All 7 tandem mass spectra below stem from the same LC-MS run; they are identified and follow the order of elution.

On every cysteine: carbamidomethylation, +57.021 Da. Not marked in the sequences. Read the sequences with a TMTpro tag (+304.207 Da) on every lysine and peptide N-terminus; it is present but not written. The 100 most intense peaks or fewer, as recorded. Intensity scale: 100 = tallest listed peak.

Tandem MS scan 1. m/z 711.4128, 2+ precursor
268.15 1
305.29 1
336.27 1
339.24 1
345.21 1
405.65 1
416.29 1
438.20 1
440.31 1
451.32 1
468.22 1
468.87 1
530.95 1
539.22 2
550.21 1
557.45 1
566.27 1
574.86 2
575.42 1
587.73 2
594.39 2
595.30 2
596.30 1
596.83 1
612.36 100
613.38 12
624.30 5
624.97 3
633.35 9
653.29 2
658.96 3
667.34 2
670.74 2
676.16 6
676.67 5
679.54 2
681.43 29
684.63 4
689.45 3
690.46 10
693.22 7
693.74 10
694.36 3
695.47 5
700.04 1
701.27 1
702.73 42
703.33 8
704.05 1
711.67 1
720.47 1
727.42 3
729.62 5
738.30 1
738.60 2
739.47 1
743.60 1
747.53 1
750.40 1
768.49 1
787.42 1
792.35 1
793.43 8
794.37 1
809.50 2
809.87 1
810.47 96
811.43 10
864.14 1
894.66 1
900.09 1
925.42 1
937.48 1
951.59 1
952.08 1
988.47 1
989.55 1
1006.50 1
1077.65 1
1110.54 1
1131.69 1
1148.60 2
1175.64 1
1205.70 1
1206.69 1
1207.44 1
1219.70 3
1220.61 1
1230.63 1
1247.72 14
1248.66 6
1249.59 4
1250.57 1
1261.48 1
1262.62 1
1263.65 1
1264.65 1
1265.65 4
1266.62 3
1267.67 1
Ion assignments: y6 at 612.36 | y7 at 727.42 | b3 at 695.47 | b4 at 810.47 | b8++ at 574.86 | b9 at 1247.72 | y6-H2O at 594.39 | b4-NH3 at 793.43 | a3 at 667.34 | a9 at 1219.70 | parent-H2O++ at 702.73 | y6 isotope at 613.38 | b4-NH3 isotope at 794.37 | b4 isotope at 811.43 | b9 isotope at 1248.66
Best candidate: YARDPVAAVR
P(correct): 99%

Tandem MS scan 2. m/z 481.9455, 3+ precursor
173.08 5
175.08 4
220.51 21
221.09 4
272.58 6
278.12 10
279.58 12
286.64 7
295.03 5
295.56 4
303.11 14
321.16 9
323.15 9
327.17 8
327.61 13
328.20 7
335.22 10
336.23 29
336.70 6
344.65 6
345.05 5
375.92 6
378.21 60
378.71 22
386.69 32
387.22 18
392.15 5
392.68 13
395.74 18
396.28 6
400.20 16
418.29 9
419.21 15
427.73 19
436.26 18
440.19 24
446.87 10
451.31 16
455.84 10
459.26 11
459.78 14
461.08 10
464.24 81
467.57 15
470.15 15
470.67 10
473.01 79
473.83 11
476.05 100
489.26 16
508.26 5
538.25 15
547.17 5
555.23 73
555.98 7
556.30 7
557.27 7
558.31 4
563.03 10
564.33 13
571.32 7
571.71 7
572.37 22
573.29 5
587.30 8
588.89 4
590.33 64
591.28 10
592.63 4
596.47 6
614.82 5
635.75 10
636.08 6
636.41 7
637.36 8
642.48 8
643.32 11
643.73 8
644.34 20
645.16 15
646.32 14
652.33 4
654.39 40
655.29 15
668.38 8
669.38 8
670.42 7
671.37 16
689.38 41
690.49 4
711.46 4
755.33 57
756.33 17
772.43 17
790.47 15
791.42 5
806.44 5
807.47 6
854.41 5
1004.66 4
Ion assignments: y1 at 175.08 | y2 at 303.11 | y3 at 440.19 | y4 at 555.23 | y4++ at 278.12 | y5 at 654.39 | y5++ at 327.61 | y6 at 755.33 | y6++ at 378.21 | y7 at 854.41 | y7++ at 427.73 | b1 at 418.29 | b2 at 489.26 | b3 at 590.33 | b4 at 689.38 | b5 at 790.47 | b5++ at 395.74 | b7 at 1004.66 | b8++ at 571.32 | b3-H2O at 572.37 | b4-H2O at 671.37 | b5-H2O at 772.43 | b5-H2O++ at 386.69 | b6-H2O++ at 436.26 | parent-H2O+++ at 476.05 | b3-H2O isotope at 573.29 | b3 isotope at 591.28 | y5 isotope at 655.29 | b4 isotope at 690.49 | y6 isotope at 756.33 | b5 isotope at 791.42
Best candidate: LATVTVDHQR
P(correct): 99%

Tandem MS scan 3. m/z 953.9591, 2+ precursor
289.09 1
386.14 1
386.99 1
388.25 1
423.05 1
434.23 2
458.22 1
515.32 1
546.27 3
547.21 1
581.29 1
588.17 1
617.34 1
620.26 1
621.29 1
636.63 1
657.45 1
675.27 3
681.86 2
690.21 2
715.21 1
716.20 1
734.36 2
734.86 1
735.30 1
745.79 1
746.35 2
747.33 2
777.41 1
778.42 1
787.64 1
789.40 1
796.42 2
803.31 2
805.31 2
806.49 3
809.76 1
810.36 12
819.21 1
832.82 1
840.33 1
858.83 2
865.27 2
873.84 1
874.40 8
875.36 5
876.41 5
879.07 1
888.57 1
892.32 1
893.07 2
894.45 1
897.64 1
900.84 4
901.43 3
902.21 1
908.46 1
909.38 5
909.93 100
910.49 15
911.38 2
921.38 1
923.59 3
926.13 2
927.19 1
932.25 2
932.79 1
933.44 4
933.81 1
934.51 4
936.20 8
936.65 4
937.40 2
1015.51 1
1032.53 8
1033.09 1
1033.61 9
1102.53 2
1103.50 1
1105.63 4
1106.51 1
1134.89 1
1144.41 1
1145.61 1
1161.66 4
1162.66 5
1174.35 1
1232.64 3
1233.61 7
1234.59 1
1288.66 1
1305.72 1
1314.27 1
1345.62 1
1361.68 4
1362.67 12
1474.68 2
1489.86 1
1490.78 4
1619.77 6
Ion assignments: y5 at 546.27 | y6 at 675.27 | b5 at 933.44 | b6 at 1032.53 | b7 at 1161.66 | b8 at 1232.64 | b9 at 1361.68 | y5 isotope at 547.21
Best candidate: EWNAQVEAEQEQAA
P(correct): 90%

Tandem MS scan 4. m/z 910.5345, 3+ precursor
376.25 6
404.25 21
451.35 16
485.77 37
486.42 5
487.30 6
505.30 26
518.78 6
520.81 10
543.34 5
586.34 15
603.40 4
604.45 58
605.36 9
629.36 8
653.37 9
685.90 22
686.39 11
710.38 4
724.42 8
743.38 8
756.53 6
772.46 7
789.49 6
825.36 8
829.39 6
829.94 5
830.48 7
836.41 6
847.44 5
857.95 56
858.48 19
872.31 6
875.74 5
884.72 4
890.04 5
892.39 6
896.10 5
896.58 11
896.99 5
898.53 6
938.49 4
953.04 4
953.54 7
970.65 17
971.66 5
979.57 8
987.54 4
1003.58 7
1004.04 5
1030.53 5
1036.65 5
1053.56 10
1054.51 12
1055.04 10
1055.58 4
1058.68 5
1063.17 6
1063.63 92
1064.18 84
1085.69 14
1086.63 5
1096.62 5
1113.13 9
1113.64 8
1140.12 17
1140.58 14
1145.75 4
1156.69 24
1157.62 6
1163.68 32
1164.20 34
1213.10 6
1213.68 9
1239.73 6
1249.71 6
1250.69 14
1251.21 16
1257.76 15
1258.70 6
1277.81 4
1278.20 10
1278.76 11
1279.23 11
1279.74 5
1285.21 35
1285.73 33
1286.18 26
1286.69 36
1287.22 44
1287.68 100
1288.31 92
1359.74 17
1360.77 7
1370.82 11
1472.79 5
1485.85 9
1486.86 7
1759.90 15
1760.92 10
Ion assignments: y1 at 451.35 | y3 at 653.37 | y4 at 724.42 | y5 at 825.36 | y7 at 1053.56 | y9 at 1239.73 | y15++ at 847.44 | b2 at 836.41 | b9++ at 710.38 | b11++ at 789.49 | b13++ at 896.58 | b14++ at 953.04 | b15++ at 1003.58 | b17++ at 1096.62 | b18++ at 1140.12
Best candidate: KVTVPAGGTASVDLTADSK
P(correct): 90%

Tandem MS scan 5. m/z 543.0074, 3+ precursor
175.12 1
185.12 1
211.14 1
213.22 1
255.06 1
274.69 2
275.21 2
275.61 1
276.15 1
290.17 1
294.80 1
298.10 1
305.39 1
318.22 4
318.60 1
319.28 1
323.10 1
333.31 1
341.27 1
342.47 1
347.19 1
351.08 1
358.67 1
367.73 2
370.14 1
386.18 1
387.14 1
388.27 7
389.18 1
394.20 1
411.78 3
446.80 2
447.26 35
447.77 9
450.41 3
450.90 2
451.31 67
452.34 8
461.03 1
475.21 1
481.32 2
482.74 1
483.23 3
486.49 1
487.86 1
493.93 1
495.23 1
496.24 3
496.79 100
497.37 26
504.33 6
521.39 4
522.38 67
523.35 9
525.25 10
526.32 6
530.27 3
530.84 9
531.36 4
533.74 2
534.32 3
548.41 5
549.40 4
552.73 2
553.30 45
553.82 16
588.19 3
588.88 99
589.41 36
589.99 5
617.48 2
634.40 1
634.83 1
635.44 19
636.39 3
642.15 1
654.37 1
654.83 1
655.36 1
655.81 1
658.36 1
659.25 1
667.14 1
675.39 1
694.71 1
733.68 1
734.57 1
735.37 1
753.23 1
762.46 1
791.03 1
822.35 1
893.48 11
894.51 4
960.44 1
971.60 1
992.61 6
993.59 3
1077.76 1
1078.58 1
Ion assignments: y1 at 451.31 | y2 at 522.38 | y3 at 635.44 | y3++ at 318.22 | b5++ at 411.78 | b6 at 893.48 | b7 at 992.61 | b7++ at 496.79 | b8++ at 553.30 | b9++ at 588.88 | y2-H2O at 504.33 | y3-H2O at 617.48 | b6++ or a2 at 447.26 | y1 isotope at 452.34 | y2 isotope at 523.35 | y3 isotope at 636.39 | b6 isotope at 894.51 | b7 isotope at 993.59
Best candidate: LGAFEAVLAK
P(correct): 99%

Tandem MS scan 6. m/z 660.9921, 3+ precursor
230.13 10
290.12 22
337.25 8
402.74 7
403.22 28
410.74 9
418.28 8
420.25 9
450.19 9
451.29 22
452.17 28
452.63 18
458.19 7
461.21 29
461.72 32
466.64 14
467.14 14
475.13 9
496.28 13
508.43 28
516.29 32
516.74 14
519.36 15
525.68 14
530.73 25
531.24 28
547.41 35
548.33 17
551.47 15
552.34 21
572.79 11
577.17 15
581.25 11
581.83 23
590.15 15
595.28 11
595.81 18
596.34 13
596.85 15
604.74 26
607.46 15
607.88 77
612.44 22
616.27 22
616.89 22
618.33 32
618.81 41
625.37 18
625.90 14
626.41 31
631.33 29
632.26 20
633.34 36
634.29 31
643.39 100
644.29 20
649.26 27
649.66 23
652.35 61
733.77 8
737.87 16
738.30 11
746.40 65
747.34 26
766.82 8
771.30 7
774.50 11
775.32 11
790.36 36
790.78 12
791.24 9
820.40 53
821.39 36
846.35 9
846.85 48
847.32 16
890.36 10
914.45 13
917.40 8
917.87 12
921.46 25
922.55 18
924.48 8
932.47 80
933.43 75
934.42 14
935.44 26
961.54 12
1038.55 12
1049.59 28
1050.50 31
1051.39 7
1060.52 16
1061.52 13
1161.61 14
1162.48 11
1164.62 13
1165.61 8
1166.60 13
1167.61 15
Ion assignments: y2 at 290.12 | y3 at 403.22 | y4 at 516.29 | y5 at 631.33 | y6 at 746.40 | y7 at 932.47 | y7++ at 466.64 | y8 at 1060.52 | y8++ at 531.24 | y9 at 1161.61 | y9++ at 581.25 | b1 at 420.25 | b2 at 519.36 | b4 at 820.40 | b5 at 921.46 | b6 at 1049.59 | b7++ at 618.33 | b9++ at 733.77 | b10++ at 790.36 | b11++ at 846.85 | b3-H2O at 616.27 | y6 isotope at 747.34 | b4 isotope at 821.39 | b5 isotope at 922.55 | y8 isotope at 1061.52 | y9 isotope at 1162.48
Best candidate: DVDWTQWDDLLDR
P(correct): 99%

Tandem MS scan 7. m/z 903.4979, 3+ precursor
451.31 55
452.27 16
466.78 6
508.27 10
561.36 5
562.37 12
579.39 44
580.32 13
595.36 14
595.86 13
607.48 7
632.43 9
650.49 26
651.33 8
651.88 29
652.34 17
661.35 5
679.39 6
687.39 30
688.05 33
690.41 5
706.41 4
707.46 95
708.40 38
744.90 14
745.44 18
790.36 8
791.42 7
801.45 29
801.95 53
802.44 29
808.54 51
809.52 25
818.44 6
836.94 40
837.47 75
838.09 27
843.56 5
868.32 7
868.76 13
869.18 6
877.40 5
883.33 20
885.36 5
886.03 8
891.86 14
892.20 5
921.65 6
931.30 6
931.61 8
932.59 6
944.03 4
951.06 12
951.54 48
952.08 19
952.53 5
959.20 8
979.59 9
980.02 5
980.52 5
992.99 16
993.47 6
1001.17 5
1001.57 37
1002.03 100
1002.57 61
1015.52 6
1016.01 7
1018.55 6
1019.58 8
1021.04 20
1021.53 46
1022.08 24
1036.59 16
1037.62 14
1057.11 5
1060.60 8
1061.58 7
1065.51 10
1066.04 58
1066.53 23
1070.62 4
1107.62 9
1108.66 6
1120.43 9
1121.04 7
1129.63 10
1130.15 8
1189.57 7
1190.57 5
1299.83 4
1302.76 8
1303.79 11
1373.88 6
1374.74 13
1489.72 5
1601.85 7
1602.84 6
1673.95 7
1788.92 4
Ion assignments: y1 at 451.31 | y2 at 579.39 | y3 at 650.49 | y4 at 707.46 | y5 at 808.54 | y6 at 921.65 | y7 at 1036.59 | y8 at 1107.62 | b3 at 632.43 | b5 at 818.44 | b6 at 931.61 | b7 at 1060.60 | b8 at 1189.57 | b8++ at 595.36 | b9 at 1302.76 | b9++ at 651.88 | b10 at 1373.88 | b10++ at 687.39 | b11++ at 744.90 | b12 at 1601.85 | b12++ at 801.45 | b13++ at 836.94 | b15++ at 951.06 | b16++ at 1002.03 | b18++ at 1066.04 | b19++ at 1129.63 | y2-H2O at 561.36 | y2-NH3 at 562.37 | y4-NH3 at 690.41 | y7-H2O at 1018.55 | y7-NH3 at 1019.58 | b17-H2O++ at 1021.04 | y1 isotope at 452.27 | y2 isotope at 580.32 | y3 isotope at 651.33 | y4 isotope at 708.40 | y5 isotope at 809.52 | b6 isotope at 932.59 | y8 isotope at 1108.66 | b8 isotope at 1190.57 | b12 isotope at 1602.84
Best candidate: DLVDALEELADLADLTGAQK
P(correct): 99%

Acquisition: Species of origin: Streptomyces formicae. Sample conditions: material: whole-cell biomass; medium: SFM agar; time: 5 days growth. Proteolysis: trypsin. Mass spectrometer: Orbitrap Eclipse. Fragmentation method: CID. Fragment tolerance: 0.5 m/z.